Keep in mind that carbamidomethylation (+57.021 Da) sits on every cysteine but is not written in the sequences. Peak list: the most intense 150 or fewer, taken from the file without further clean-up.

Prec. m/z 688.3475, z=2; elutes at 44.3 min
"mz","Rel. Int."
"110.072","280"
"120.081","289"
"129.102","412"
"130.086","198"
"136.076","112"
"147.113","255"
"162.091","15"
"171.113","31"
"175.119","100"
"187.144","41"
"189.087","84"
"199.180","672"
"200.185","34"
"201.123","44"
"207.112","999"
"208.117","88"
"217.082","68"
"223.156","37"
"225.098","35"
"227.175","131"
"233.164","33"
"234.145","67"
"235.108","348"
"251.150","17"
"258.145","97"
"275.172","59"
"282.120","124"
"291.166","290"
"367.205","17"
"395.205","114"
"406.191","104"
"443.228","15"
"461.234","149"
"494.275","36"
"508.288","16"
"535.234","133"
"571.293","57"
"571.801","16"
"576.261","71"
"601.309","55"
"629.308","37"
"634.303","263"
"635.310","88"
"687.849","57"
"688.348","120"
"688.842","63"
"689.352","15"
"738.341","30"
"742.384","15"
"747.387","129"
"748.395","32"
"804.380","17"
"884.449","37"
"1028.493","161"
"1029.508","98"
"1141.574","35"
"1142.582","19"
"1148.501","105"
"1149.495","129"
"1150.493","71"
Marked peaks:
147.11 y1
234.15 y2
291.17 y3
406.19 y4
535.23 y5
634.30 y6
747.39 y7
884.45 y8
1028.49 y10
1141.57 y11
571.29 y11^2+
235.11 b2
629.31 b6
742.38 b7
129.10 y1-H2O
130.09 y1-NH3
207.11 a2
601.31 a6
688.35 precursor^2+
171.11 LG internal
223.16 HI-CO internal
225.10 SH internal
251.15 HI internal
258.15 LGS internal
282.12 GSH internal
395.21 LGSH internal
110.07 imm(H)
120.08 imm(F)
208.12 a2 isotope
635.31 y6 isotope
748.40 y7 isotope
1142.58 y11 isotope
Call: SFLGSHIVEDGSK
ID confidence: very strong
Chemical formula: C60H94N16O21 | Precursor mass error: +1.8 ppm | Backbone bonds with an ion: 10 of 12 | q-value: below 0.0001 | Observed mass: 1374.680 Da | Stretches of unproven order: S1-F2, G4-S5

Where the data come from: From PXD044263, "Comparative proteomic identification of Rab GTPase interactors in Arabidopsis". The sample derives from Arabidopsis thaliana. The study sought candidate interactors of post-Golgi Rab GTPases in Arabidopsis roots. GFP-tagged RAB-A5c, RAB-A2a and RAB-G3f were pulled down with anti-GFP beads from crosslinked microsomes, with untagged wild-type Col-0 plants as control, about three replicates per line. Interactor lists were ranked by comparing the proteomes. Sample details: strain: Col-0; material: roots; treatment: naphthyl acetic acid; dose: 5 µM; time: 3 days after treatment (17 days growth); medium: 0.3x Murashige and Skoog, 1% sucrose, liquid; extract: anti-GFP co-immunoprecipitation of crosslinked microsomes. Proteins were subjected to digestion with trypsin. The measurements were made on Q Exactive.